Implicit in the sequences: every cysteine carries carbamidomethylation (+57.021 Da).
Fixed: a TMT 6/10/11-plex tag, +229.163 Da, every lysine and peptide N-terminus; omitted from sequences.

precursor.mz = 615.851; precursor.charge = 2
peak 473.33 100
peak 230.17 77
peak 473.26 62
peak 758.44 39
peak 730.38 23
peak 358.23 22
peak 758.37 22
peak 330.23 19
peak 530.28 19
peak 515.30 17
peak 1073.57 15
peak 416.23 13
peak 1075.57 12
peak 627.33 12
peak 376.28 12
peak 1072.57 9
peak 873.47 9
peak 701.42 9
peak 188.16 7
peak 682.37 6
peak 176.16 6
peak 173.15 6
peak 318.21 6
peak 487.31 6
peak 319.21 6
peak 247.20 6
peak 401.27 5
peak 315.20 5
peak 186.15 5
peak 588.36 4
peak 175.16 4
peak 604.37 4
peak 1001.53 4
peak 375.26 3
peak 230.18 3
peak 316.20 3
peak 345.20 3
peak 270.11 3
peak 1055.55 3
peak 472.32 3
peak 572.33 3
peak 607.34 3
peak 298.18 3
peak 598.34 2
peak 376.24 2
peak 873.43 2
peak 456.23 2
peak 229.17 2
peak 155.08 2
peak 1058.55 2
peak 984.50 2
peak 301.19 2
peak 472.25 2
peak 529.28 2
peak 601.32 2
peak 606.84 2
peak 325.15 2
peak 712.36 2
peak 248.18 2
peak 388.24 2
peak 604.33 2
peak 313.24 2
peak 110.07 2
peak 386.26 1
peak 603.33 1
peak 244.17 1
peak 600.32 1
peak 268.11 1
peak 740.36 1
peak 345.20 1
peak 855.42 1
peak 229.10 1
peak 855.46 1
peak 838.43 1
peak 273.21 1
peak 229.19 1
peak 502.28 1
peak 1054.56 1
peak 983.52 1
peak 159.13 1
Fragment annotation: 376.28 y1 | 473.33 y2 | 604.37 y3 | 701.42 y4 | 758.44 y5 | 873.47 y6 | 358.23 b1 | 473.26 b2 | 530.28 b3 | 627.33 b4 | 758.37 b5 | 855.42 b6 | 855.46 y6-H2O | 456.23 b2-NH3 | 740.36 b5-H2O | 330.23 a1 | 502.28 a3 | 730.38 a5 | 606.84 precursor-H2O++ | 607.34 precursor-NH3++ | 155.08 internal GP | 229.10 internal PM | 270.11 internal DGP | 230.17 tag ion
Leading candidate: QDGPMPK
Certainty: 99%
Alternative assignments: n/a
Modified residues: only the fixed ones
Molecular formula: C48[13C]8H93N11[15N]2O15S
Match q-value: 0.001
Species: Homo sapiens
Neutral mass: 1229.687 Da
Stretches of unproven order: none

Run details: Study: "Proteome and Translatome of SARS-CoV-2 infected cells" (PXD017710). Organism: Homo sapiens. Sample details: run type: fraction series; material: cells; fraction: 4. Enzyme used for proteolysis: trypsin. Which instrument and fragmentation? Q Exactive HF and HCD.